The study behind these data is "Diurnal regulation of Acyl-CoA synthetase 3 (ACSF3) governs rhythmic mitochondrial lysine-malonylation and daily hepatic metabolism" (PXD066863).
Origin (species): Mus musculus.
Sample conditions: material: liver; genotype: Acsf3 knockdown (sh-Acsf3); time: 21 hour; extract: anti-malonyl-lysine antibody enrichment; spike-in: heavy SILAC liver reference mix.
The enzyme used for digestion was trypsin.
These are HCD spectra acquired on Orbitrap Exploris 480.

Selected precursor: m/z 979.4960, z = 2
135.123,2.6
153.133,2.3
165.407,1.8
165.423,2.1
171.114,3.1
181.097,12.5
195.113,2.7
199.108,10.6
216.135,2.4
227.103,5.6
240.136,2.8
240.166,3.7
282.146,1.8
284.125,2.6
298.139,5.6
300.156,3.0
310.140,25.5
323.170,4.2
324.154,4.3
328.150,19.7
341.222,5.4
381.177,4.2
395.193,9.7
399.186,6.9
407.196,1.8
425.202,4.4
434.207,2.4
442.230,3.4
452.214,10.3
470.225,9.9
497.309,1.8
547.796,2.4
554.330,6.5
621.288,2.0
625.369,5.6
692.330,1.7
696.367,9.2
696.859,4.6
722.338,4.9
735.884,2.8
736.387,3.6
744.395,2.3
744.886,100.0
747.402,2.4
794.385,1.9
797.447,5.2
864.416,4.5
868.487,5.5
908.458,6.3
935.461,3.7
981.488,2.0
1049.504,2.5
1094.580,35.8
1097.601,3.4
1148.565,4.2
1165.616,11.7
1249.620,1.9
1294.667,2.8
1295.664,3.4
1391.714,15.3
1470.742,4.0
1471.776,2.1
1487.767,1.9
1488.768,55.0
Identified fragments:
153.133,y(1) +K(+6.02)
240.166,y(2) +S
497.309,y(5) +GVT
554.330,y(6) +G
625.369,y(7) +A
797.447,y(9) +TA
868.487,y(10) +A
1094.580,y(12) +PE
547.796,y(12)++
1165.616,y(13) +A
1294.667,y(14) +E
1391.714,y(15) +P
696.367,y(15)++
1488.768,y(16) +P
744.886,y(16)++
908.458,y(19)++ +PTE
240.136,b(3) +AAP
470.225,b(5) +TE
864.416,b(9)
135.123,y(1)-H2O
1470.742,y(16)-H2O
735.884,y(16)-H2O++
935.461,y(20)-NH3++
323.170,b(4)-H2O
452.214,b(5)-H2O
442.230,a(5)
171.114,int. PT-CO
181.097,int. PT-H2O
195.113,int. PP
199.108,int. PT
227.103,int. EP
298.139,int. PEA
310.140,int. PTE-H2O
328.150,int. PTE
395.193,int. PPEA
399.186,int. APTE
425.202,int. PTEP
621.288,int. PPEAPE
736.387,y(16)-H2O++ 13C
1295.664,y(14) 13C
Candidates, best first:
1) AAPTEPPEAPEATAAGGVTSK(+6.02): high, 99%
Modifications: a heavy SILAC label on K21
Calculated monoisotopic mass: 1956.9736 Da
Bonds covered: 14 of 20
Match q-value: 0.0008
Source protein: Triokinase/FMN cyclase (Tkfc, Q8VC30)
Position in protein: 352-372
Organism: Mus musculus
Stretches of unproven order: T4-E5, P10-E11, T13-A14, G17-T19